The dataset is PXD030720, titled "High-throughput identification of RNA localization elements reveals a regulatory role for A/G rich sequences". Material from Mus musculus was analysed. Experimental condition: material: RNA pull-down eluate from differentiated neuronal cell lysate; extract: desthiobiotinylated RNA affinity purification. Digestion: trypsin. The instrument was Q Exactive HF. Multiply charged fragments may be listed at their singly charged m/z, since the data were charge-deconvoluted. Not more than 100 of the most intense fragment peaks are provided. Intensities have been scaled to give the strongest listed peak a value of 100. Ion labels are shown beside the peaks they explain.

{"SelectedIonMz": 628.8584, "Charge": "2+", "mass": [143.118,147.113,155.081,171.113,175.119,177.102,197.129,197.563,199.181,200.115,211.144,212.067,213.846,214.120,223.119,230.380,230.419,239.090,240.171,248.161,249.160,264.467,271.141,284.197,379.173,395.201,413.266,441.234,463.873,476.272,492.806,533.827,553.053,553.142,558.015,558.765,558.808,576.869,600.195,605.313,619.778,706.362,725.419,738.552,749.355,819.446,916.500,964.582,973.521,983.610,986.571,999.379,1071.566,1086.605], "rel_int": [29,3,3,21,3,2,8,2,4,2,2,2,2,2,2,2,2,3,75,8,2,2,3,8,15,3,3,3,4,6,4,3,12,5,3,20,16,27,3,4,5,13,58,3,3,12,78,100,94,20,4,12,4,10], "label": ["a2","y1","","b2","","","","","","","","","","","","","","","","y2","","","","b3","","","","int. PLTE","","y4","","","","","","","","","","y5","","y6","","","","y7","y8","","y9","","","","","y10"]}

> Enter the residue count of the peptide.
Number of residues: 12.

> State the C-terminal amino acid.
Lysine, i.e. K.

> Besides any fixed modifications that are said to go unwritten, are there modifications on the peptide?
No.

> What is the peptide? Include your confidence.
GLIGPLTELDTK
Posterior probability: 0.99

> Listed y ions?
y1, y2, y4, y5, y6, y7, y8, y9 and y10.

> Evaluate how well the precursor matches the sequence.
Computed m/z 628.8585, giving -0.1 ppm error.